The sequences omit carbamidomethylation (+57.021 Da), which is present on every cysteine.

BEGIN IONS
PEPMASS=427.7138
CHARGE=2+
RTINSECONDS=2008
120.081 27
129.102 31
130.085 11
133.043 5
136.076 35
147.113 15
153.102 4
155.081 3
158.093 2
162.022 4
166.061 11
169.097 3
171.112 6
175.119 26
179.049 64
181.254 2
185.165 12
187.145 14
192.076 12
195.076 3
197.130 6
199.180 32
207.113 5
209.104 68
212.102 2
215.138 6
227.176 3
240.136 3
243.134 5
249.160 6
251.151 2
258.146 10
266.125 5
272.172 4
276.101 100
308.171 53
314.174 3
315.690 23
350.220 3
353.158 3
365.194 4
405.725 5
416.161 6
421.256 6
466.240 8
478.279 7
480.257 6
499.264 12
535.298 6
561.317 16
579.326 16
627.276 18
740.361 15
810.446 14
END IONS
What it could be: {"AHVIGTPC": "99%"}
Mods: only the fixed ones; Calculated monoisotopic mass: 853.4116 Da; Mass error: +1.7 ppm; Intensity explained: 45%; Bond coverage: 6 of 7; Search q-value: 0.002; Protein: Oligodendrocyte-myelin glycoprotein (Omg, Q63912); Residues: 247-254; Organism: Mus musculus
Identified fragments: [(133.043, "Imm-C(cam)"), (171.112, "int(IG)"), (179.049, "y1"), (209.104, "b2"), (276.101, "y2"), (308.171, "b3"), (350.220, "int(HVI)"), (416.161, "y4-H2O"), (421.256, "b4"), (478.279, "b5"), (561.317, "b6-H2O"), (579.326, "b6")]

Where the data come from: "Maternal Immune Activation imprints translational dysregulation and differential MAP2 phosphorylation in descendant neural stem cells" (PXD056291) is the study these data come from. Sample species: Mus musculus. Experimental condition: material: neural stem cell line from fetal forebrain. Proteolysis was carried out with trypsin. The mass spectrometer used for acquisition was Q Exactive.